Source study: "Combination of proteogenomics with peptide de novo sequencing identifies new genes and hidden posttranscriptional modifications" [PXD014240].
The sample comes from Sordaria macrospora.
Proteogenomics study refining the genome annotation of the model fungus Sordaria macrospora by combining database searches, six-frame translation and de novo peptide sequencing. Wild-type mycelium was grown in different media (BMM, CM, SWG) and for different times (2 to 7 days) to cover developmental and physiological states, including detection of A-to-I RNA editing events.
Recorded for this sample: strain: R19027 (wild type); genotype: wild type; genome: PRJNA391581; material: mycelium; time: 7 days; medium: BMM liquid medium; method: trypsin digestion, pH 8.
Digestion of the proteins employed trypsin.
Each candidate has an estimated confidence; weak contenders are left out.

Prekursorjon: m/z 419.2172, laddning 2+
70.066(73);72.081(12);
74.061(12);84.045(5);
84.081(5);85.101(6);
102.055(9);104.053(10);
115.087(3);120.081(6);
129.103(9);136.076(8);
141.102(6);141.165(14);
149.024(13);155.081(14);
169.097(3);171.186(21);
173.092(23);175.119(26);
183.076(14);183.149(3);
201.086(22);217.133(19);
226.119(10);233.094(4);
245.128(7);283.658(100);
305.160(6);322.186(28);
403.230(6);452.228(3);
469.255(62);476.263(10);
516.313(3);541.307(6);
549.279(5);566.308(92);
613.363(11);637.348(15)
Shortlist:
1. EAAPFFR, 99%
Molecular formula: C40H56N10O10
Precursor mass error: +2.1 ppm
Explained intensity: 75%
Backbone bonds with an ion: 5 of 6
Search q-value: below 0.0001
Organism: Sordaria macrospora
Measured neutral mass: 836.420 Da
Residues the ladder does not order: E1-A2
Peak identities:
  70.066 imm. P
  84.045 imm. E-H2O
  102.055 a1+
  120.081 imm. F
  141.102 int. AP-CO
  169.097 int. AP
  173.092 a2+
  175.119 y1+
  183.076 b2-H2O+
  201.086 b2+
  217.133 int. PF-CO
  245.128 int. PF
  283.658 y4++
  305.160 y2-NH3+
  322.186 y2+
  452.228 y3-NH3+
  469.255 y3+
  549.279 y4-NH3+
  566.308 y4+
  637.348 y5+